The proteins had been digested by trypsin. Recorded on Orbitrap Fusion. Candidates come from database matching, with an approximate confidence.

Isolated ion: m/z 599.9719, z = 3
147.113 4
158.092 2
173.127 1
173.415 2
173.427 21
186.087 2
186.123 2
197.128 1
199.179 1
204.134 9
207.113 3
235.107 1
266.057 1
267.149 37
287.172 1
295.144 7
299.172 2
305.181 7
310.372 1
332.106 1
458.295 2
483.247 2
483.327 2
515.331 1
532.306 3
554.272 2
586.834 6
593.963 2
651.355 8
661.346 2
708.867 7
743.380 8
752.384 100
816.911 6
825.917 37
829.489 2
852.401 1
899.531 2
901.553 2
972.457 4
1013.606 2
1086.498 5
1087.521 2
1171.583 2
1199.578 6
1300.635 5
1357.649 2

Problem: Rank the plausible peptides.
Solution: FFSDEIRELENLTGK
Reliability: confident, 99%

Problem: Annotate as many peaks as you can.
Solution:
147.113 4 y1
158.092 2 ?
173.127 1 ?
173.415 2 ?
173.427 21 ?
186.087 2 ?
186.123 2 y2-H2O
197.128 1 ?
199.179 1 ?
204.134 9 y2
207.113 3 int(FS-CO)
235.107 1 int(FS)
266.057 1 ?
267.149 37 a2
287.172 1 y3-H2O
295.144 7 b2
299.172 2 ?
305.181 7 y3
310.372 1 ?
332.106 1 int(SDE)
458.295 2 ?
483.247 2 ?
483.327 2 ?
515.331 1 ?
532.306 3 y5
554.272 2 ?
586.834 6 y10^2+
593.963 2 prec-H2O^3+
651.355 8 y11^2+
661.346 2 y6
708.867 7 y12^2+
743.380 8 y13-H2O^2+
752.384 100 y13^2+
816.911 6 y14-H2O^2+
825.917 37 y14^2+
829.489 2 ?
852.401 1 ?
899.531 2 ?
901.553 2 ?
972.457 4 ?
1013.606 2 ?
1086.498 5 ?
1087.521 2 ?
1171.583 2 ?
1199.578 6 ?
1300.635 5 ?
1357.649 2 ?

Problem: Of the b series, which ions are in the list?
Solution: b2.

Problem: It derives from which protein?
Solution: Phenylacetate-coenzyme A ligase (ABID13_003269, A0A3E2VBQ1, Enterocloster citroniae), residues 378 to 392; it is shared, with other genes numbering 1.